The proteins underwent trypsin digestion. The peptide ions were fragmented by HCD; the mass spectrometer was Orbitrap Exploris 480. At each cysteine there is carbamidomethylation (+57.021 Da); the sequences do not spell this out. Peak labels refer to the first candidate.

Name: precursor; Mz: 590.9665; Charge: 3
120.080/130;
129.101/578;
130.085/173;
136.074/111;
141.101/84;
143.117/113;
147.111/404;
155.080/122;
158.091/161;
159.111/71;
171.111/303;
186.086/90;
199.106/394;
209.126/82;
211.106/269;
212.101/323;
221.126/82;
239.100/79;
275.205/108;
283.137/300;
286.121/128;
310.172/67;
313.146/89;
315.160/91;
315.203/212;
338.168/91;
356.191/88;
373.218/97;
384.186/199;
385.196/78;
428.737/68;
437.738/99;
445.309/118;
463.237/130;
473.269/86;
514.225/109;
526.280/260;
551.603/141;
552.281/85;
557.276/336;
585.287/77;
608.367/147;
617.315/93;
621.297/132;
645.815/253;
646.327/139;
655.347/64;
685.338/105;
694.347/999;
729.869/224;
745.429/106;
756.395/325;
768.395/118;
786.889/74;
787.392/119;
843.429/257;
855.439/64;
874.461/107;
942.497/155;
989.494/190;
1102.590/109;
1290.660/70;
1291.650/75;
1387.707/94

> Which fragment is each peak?
147.111 [y1]; 275.205 [y2]; 445.309 [y4]; 608.367 [y5]; 745.429 [y6]; 373.218 [y6^2]; 874.461 [y7]; 437.738 [y7^2]; 989.494 [y8]; 1102.590 [y9]; 617.315 [y10^2]; 645.815 [y11^2]; 1387.707 [y12]; 694.347 [y12^2]; 729.869 [y13^2]; 786.889 [y14^2]; 557.276 [y15^3]; 199.106 [b2]; 313.146 [b3]; 384.186 [b4]; 129.101 [y1-H2O]; 130.085 [y1-NH3]; 428.737 [y7-H2O^2]; 685.338 [y12-H2O^2]; 171.111 [a2]; 356.191 [a4]; 585.287 [p-NH3^3]; 155.080 [internal-PG]; 158.091 [internal-NA-CO]; 186.086 [internal-NA]; 212.101 [internal-PN]; 283.137 [internal-PNA]; 286.121 [internal-PGM]; 514.225 [internal-PGMLD]; 136.074 [immonium Y]; 787.392 [y14^2 13C]

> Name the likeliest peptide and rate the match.
1) TPNAPGMLDEHYGLKK [firm]